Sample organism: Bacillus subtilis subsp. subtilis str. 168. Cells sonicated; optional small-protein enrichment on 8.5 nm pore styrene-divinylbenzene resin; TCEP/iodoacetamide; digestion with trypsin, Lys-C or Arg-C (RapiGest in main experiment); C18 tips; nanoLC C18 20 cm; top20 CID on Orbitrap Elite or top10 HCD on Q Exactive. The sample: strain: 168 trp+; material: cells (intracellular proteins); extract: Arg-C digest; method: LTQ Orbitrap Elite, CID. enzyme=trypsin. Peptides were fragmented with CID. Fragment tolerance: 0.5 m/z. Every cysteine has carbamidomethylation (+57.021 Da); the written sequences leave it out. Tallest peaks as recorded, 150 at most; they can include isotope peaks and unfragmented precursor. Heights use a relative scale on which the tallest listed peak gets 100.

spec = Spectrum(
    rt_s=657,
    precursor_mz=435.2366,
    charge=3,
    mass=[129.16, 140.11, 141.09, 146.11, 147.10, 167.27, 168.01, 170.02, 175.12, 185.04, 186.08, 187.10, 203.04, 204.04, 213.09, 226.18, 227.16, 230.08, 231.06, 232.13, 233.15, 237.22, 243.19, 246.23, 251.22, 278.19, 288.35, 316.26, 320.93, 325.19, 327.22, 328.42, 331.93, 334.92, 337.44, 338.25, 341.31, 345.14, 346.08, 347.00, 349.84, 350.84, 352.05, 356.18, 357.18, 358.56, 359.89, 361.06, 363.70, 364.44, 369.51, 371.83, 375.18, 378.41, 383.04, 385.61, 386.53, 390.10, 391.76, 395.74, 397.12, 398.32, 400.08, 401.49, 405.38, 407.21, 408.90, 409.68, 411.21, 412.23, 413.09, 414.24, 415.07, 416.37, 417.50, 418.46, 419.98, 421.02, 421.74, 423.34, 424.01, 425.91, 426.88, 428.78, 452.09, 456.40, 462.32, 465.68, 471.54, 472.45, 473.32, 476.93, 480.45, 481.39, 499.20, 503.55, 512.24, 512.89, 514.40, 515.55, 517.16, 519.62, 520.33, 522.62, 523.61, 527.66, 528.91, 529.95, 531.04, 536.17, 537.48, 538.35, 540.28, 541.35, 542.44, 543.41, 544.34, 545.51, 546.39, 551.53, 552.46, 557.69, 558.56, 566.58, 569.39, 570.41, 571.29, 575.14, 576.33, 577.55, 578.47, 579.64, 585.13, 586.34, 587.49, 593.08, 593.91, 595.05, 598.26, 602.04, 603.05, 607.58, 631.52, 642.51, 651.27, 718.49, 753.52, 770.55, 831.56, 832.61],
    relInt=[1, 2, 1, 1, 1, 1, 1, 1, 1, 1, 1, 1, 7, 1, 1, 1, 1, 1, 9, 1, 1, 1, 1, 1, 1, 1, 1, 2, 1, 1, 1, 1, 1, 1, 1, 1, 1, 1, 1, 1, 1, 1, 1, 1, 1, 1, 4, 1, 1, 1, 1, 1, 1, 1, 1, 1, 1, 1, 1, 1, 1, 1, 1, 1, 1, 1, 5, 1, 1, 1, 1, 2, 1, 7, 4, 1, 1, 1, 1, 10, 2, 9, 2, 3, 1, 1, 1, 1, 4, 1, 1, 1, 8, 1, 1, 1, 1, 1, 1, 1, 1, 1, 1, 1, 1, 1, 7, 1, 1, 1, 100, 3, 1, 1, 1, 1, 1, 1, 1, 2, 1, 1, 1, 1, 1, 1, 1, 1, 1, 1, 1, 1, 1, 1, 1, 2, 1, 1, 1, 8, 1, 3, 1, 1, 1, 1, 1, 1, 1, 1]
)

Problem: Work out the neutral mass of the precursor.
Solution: The value is 1302.688 Da, the product of (m/z − 1.00728) and 3.

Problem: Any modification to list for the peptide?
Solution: No, none.

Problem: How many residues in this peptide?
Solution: A total of 12 residues.

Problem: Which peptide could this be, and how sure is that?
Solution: TENQISSAKAVR
Chance of being right: 0.99
Other contenders: none

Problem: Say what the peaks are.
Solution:
a2: 203.04
b2: 231.06
y6^2: 316.26
y7^2: 359.89
y10^2: 537.48
y11^2: 602.04